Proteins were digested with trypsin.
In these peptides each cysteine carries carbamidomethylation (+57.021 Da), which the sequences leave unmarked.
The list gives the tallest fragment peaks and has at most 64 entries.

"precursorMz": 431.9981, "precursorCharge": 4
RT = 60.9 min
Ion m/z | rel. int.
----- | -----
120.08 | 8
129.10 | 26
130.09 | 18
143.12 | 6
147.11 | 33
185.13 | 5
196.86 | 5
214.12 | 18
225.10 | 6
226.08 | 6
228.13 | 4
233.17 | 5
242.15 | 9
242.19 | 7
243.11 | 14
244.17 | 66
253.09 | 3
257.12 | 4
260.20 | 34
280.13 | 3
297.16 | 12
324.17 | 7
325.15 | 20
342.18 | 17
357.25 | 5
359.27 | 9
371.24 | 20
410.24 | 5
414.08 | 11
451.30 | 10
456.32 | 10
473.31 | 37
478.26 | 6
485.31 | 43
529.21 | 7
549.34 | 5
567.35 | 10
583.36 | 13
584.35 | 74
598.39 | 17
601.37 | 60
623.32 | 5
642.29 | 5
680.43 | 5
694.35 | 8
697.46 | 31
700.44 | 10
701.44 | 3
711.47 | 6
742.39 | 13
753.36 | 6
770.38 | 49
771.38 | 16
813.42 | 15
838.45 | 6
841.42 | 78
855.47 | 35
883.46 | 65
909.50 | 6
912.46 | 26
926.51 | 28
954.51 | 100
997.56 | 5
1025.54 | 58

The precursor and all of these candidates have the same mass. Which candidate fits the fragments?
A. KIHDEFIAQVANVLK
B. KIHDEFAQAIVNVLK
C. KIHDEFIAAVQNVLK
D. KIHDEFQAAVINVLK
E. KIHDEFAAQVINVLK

Pick C, KIHDEFIAAVQNVLK. b and y ions that find a matching peak: 10 for A, 9 for B, 13 for C, 8 for D and 10 for E.

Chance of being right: 0.99
Ion assignments:
129.10	y1-H2O
130.09	y1-NH3
147.11	y1
185.13	internal-IA
214.12	internal-NV
225.10	internal-HD-CO
228.13	internal-VQ
242.15	internal-AAV
242.19	b2
243.11	internal-QN
253.09	internal-HD
260.20	y2
342.18	internal-VQN
359.27	y3
473.31	y4
529.21	internal-HDEF
584.35	y5-NH3
601.37	y5
623.32	b5
700.44	y6
742.39	y13++
753.36	b6-NH3
770.38	b6
855.47	a7
883.46	b7
926.51	a8
954.51	b8
1025.54	b9